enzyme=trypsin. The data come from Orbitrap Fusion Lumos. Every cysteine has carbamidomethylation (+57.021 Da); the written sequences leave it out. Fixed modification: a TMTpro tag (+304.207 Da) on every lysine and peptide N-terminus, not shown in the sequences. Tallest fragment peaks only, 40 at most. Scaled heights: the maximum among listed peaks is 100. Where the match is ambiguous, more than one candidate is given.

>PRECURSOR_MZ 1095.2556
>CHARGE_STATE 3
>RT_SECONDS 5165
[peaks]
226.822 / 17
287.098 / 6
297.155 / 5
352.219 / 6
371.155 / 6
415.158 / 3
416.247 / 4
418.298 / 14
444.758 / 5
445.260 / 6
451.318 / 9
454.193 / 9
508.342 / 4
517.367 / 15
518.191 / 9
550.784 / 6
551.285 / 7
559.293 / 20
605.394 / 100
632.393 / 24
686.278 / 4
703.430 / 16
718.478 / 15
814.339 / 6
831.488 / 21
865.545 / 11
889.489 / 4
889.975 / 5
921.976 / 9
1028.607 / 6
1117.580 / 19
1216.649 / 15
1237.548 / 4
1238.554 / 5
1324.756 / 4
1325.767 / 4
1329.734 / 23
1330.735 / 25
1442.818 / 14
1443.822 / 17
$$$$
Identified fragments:
451.318 → y1
508.342 → y2
605.394 → y3
718.478 → y4
865.545 → y5
1028.607 → y6
1324.756 → y9
418.298 → b1
517.367 → b2
632.393 → b3
703.430 → b4
831.488 → b5
1117.580 → b8
1216.649 → b9
1329.734 → b10
1442.818 → b11
287.098 → internal-GND
297.155 → internal-PAQ
371.155 → internal-PGTD
415.158 → internal-QGND
518.191 → internal-PGTDM[Oxidation]
1325.767 → y9 M+1
1330.735 → b10 M+1
1443.822 → b11 M+1
Match: IVDAQGNDVLIPGTDM[Oxidation]PAQYFLPGK (99%)
Modified residues: oxidation on M16
Monoisotopic mass: 3282.7455 Da
Explained intensity: 77%
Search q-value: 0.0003